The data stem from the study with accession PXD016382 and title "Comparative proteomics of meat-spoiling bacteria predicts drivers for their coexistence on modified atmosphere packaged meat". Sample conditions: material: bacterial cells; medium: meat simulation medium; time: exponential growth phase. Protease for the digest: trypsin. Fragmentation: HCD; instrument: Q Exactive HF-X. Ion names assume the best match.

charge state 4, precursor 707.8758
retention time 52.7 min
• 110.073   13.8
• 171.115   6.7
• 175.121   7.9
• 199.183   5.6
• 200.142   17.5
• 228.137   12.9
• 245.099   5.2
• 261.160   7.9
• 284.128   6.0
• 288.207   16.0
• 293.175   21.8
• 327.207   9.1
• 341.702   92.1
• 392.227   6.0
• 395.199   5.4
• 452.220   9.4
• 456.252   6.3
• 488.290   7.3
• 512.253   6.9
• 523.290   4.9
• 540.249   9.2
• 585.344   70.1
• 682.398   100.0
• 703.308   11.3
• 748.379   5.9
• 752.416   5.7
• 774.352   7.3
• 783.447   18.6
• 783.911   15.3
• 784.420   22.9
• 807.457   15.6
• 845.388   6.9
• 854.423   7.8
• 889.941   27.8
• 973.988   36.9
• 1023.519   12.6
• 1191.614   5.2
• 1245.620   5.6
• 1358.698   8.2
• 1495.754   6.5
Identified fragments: 175.121 = y1, 288.207 = y2, 488.290 = y4, 585.344 = y5, 293.175 = y5^2, 682.398 = y6, 341.702 = y6^2, 783.447 = y7, 392.227 = y7^2, 540.249 = b5, 703.308 = b6, 774.352 = b7, 845.388 = b8, 1358.698 = b12, 1495.754 = b13, 748.379 = b13^2, 854.423 = b15^2, 889.941 = b16^2, 973.988 = b18^2, 1023.519 = b19^2, 284.128 = b3-H2O, 512.253 = a5, 171.115 = int. AV, 395.199 = int. PPAE, 452.220 = int. PDAPA, 110.073 = Imm-H
Top candidate: VSDTHYAATWLLHPDAPAVTPPAEIR, near certain, 99%
Molecular formula: C129H194N34O38
Monoisotopic mass: 2827.4293 Da
Mass error: +15.8 ppm
Bonds covered: 15 of 25
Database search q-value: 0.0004
Observed mass: 2827.474 Da
Order taken from the database: V1-H5, T9-L12, P14-D15, P17-A18, A23-E24